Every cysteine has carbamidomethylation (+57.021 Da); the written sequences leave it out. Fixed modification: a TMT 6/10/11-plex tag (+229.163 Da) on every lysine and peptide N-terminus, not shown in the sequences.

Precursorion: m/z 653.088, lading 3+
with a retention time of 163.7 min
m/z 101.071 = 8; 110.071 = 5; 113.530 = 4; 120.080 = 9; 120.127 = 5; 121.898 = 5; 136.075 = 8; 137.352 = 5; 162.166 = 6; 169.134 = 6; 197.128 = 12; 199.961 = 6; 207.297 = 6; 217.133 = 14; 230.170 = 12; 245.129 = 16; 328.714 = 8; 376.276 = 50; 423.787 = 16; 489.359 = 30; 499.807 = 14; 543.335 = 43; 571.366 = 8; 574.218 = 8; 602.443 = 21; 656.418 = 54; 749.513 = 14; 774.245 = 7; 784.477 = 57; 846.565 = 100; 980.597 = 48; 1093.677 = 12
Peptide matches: {"EALLQITIPFLLK": "99%"}
PTMs: only the fixed ones
Elemental formula: C89[13C]8H163N17[15N]2O22
Theoretical neutral mass: 1956.2429 Da
Explained intensity: 82%
Bonds covered: 8 of 12
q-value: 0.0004
Residues the ladder does not order: E1-L3, I6-I8
Annotated peaks:
101.071 → imm(Q)
120.080 → imm(F)
217.133 → int. PF-CO
230.170 → tag ion
245.129 → int. PF
376.276 → y_1
423.787 → y_5^2
489.359 → y_2
543.335 → b_3
602.443 → y_3
656.418 → b_4
749.513 → y_4
784.477 → b_5
846.565 → y_5
980.597 → b_7-H2O
1093.677 → b_8-H2O

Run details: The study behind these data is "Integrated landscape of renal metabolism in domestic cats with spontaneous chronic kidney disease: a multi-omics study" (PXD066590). Sample source (organism): Felis catus. Conditions of this sample: material: kidney medulla. Digestion: trypsin. Acquisition instrument: Orbitrap Fusion Lumos.